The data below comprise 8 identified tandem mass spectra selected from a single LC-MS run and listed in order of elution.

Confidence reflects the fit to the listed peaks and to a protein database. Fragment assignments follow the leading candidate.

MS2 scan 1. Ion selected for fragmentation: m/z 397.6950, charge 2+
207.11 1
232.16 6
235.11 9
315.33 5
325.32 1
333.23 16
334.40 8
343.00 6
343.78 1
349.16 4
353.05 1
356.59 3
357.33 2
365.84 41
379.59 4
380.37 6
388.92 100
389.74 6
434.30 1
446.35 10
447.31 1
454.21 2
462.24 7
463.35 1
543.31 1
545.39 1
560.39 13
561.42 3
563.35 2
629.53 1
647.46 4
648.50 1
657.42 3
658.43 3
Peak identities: {"232.16": "y(2)", "235.11": "b(2)", "333.23": "y(3)", "349.16": "b(3)", "388.92": "p-H2O++", "446.35": "y(4)", "447.31": "y(4) iso1", "462.24": "b(4)", "463.35": "b(4) iso1", "560.39": "y(5)", "561.42": "y(5) iso1", "647.46": "y(6)", "648.50": "y(6) iso1"}
Likeliest peptide: M(ox)SNLTGR - secure

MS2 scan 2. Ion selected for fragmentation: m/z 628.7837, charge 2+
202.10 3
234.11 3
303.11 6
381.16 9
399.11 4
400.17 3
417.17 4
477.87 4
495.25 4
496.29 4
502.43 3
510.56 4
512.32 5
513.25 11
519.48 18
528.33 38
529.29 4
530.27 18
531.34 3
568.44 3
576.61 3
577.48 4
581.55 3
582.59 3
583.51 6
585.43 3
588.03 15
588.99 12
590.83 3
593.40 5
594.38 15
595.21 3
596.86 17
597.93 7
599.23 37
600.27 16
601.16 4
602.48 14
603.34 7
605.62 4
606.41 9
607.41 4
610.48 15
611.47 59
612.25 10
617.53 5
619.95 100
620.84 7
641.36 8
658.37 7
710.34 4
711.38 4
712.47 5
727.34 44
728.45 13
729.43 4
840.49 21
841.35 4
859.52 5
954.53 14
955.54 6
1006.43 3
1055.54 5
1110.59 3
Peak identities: {"202.10": "b(2)", "234.11": "y(2)", "303.11": "b(3)", "381.16": "y(3)", "399.11": "b(4)-H2O", "417.17": "b(4)", "477.87": "y(8)++", "512.32": "b(5)-H2O", "513.25": "b(5)-NH3", "519.48": "y(9)-H2O++", "528.33": "y(4)", "529.29": "y(4) iso1", "530.27": "b(5)", "531.34": "b(5) iso1", "585.43": "y(10)++", "599.23": "y(5)", "600.27": "y(5) iso1", "619.95": "p-H2O++", "641.36": "b(6)-NH3", "658.37": "b(6)", "710.34": "y(6)-NH3", "727.34": "y(6)", "728.45": "y(6) iso1", "840.49": "y(7)", "841.35": "y(7) iso1", "954.53": "y(8)", "955.54": "y(8) iso1", "1006.43": "b(9)-NH3", "1055.54": "y(9)", "1110.59": "b(10)"}
Likeliest peptide: SNTNLQAM(ox)M(ox)SK - secure

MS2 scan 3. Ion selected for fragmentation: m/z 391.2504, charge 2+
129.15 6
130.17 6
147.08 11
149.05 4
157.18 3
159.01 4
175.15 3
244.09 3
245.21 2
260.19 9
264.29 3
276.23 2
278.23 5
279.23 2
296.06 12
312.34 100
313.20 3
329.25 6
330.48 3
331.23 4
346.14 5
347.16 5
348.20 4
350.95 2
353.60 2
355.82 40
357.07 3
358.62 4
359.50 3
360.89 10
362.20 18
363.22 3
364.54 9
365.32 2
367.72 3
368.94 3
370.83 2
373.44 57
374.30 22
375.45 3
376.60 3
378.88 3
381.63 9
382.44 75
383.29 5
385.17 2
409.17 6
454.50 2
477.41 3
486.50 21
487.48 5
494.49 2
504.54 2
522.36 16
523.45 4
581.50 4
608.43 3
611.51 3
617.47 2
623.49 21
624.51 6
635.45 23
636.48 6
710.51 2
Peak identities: {"129.15": "y(1)-H2O", "130.17": "y(1)-NH3", "147.08": "y(1)", "159.01": "b(2)", "260.19": "y(2)", "278.23": "b(3)-H2O", "296.06": "b(3)", "312.34": "y(5)++", "355.82": "y(6)++", "373.44": "y(3)", "382.44": "p-H2O++", "409.17": "b(4)", "486.50": "y(4)", "487.48": "y(4) iso1", "522.36": "b(5)", "523.45": "b(5) iso1", "617.47": "b(6)-H2O", "623.49": "y(5)", "624.51": "y(5) iso1", "635.45": "b(6)", "636.48": "b(6) iso1", "710.51": "y(6)"}
Likeliest peptide: ASHILIK - probable / ASHILLK - outside chance

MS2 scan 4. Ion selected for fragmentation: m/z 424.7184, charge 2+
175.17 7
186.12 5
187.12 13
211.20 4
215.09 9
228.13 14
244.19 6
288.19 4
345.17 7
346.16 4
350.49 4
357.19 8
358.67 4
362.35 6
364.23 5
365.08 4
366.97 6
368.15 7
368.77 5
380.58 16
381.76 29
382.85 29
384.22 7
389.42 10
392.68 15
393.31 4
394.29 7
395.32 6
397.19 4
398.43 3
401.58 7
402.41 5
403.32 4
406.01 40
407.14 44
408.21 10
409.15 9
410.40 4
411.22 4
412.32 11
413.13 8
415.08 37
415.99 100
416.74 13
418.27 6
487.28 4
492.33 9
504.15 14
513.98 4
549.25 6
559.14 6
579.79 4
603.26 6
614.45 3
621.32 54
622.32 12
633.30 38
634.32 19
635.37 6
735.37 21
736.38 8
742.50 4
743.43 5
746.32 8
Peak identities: {"175.17": "y(1)", "211.20": "b(2)-NH3", "228.13": "b(2)", "288.19": "y(2)", "345.17": "y(3)", "357.19": "b(3)", "415.99": "p-H2O++", "487.28": "b(4)-NH3", "492.33": "y(4)", "504.15": "b(4)", "603.26": "y(5)-H2O", "621.32": "y(5)", "622.32": "y(5) iso1", "735.37": "y(6)", "736.38": "y(6) iso1"}
Likeliest peptide: INEM(ox)GLR - secure

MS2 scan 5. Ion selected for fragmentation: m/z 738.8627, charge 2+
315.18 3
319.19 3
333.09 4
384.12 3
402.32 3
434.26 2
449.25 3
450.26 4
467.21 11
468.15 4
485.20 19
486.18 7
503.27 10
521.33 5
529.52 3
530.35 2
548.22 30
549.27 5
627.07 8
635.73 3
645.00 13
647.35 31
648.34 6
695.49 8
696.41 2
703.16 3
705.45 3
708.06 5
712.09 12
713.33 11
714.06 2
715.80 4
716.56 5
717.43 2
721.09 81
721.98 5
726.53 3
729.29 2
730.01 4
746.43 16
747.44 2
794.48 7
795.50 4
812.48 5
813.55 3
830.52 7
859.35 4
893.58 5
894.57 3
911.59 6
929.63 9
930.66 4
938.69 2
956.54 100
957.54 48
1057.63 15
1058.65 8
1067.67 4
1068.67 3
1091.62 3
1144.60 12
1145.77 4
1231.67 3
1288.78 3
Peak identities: {"315.18": "b(4)-H2O", "319.19": "y(3)", "333.09": "b(4)", "402.32": "b(5)-H2O", "434.26": "y(4)", "503.27": "b(6)-H2O", "521.33": "b(6)", "548.22": "y(5)", "549.27": "y(5) iso1", "645.00": "y(13)++", "647.35": "y(6)", "648.34": "y(6) iso1", "695.49": "y(14)++", "730.01": "p-H2O++", "746.43": "y(7)", "747.44": "y(7) iso1", "812.48": "b(9)-H2O", "813.55": "b(9)-H2O iso1", "830.52": "b(9)", "911.59": "b(10)-H2O", "929.63": "b(10)", "930.66": "b(10) iso1", "956.54": "y(9)", "957.54": "y(9) iso1", "1057.63": "y(10)", "1058.65": "y(10) iso1", "1144.60": "y(11)", "1145.77": "y(11) iso1", "1231.67": "y(12)", "1288.78": "y(13)"}
Likeliest peptide: STGSSTPIVVNDDGK - secure

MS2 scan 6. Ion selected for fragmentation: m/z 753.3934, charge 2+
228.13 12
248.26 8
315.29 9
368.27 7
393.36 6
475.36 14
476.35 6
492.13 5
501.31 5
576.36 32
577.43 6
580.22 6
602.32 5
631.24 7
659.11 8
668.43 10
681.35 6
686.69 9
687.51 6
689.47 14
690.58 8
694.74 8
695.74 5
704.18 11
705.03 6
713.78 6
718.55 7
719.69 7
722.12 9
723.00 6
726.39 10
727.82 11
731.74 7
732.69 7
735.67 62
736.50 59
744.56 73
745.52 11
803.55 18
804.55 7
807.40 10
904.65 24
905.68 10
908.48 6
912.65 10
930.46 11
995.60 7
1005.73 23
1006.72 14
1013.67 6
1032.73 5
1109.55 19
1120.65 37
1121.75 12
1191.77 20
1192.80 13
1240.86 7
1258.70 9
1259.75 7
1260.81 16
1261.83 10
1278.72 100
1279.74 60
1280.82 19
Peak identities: {"228.13": "b(2)", "248.26": "y(2)", "315.29": "b(3)", "368.27": "b(4)-H2O", "393.36": "y(7)-H2O++", "475.36": "y(4)", "476.35": "y(4) iso1", "501.31": "b(5)", "576.36": "y(5)", "577.43": "y(5) iso1", "602.32": "b(6)", "689.47": "y(6)", "690.58": "y(6) iso1", "704.18": "y(13)++", "744.56": "p-H2O++", "803.55": "y(7)", "804.55": "y(7) iso1", "904.65": "y(8)", "905.68": "y(8) iso1", "930.46": "b(9)", "1005.73": "y(9)", "1006.72": "y(9) iso1", "1013.67": "b(10)-H2O", "1120.65": "y(10)", "1121.75": "y(10) iso1", "1191.77": "y(11)", "1192.80": "y(11) iso1", "1258.70": "b(12)", "1259.75": "b(12) iso1", "1278.72": "y(12)", "1279.74": "y(12) iso1"}
Likeliest peptide: VQSADTTNITNITK - secure

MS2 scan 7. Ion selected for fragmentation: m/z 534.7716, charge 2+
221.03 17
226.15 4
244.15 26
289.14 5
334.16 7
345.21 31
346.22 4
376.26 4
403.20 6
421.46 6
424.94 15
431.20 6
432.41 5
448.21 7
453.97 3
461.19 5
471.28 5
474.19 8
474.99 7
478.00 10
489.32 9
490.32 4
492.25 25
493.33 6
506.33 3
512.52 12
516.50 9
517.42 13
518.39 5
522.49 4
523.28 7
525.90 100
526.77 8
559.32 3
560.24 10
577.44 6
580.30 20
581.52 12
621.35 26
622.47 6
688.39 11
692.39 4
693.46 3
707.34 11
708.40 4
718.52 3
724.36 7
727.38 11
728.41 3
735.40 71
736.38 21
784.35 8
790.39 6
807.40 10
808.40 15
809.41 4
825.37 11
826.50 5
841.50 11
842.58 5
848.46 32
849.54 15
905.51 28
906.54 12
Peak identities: {"221.03": "b(2)", "226.15": "y(2)-H2O", "244.15": "y(2)", "334.16": "b(3)", "345.21": "y(3)", "424.94": "y(7)++", "431.20": "b(4)-NH3", "448.21": "b(4)", "492.25": "y(4)", "493.33": "y(4) iso1", "525.90": "p-H2O++", "559.32": "b(5)-H2O", "560.24": "b(5)-NH3", "621.35": "y(5)", "622.47": "y(5) iso1", "707.34": "b(6)-NH3", "708.40": "b(6)-NH3 iso1", "724.36": "b(6)", "735.40": "y(6)", "736.38": "y(6) iso1", "807.40": "b(7)-H2O", "808.40": "b(7)-NH3", "809.41": "b(7)-NH3 iso1", "825.37": "b(7)", "826.50": "b(7) iso1", "848.46": "y(7)", "849.54": "y(7) iso1", "905.51": "y(8)", "906.54": "y(8) iso1"}
Likeliest peptide: YGLNEFTPK - secure

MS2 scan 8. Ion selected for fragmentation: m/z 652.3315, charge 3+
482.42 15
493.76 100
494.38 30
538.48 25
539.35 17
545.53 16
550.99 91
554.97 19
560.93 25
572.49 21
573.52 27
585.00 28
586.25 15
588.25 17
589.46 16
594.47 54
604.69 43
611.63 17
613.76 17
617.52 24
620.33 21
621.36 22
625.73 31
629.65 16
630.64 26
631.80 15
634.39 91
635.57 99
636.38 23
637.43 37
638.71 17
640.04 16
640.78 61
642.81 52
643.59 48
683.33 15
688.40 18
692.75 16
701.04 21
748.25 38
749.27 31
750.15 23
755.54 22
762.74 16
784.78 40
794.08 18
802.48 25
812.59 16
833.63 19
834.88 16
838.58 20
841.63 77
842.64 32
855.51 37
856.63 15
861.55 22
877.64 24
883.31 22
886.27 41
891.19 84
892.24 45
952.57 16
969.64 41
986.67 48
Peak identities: {"493.76": "y(9)++", "550.99": "y(10)++", "572.49": "b(6)", "573.52": "y(5)", "634.39": "b(13)++", "688.40": "y(6)", "692.75": "y(13)++", "802.48": "y(7)", "855.51": "b(9)", "856.63": "b(9) iso1", "886.27": "y(17)++", "891.19": "b(18)++", "969.64": "b(10)", "986.67": "y(9)"}
Likeliest peptide: AIANSDLGLNPSNDGEVIR - secure

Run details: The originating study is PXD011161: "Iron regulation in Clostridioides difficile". Taxon: Clostridioides difficile 050-P50-2011. Sample conditions: material: cells (cytoplasmic proteome); genotype: wild type; treatment: high iron; dose: 15 µM iron; time: exponential growth phase; medium: Clostridium difficile minimal medium (CDMM). The digestion used trypsin. Fragmentation: CID; instrument: LTQ Orbitrap Elite. Fragment m/z values are accurate only to about 0.5.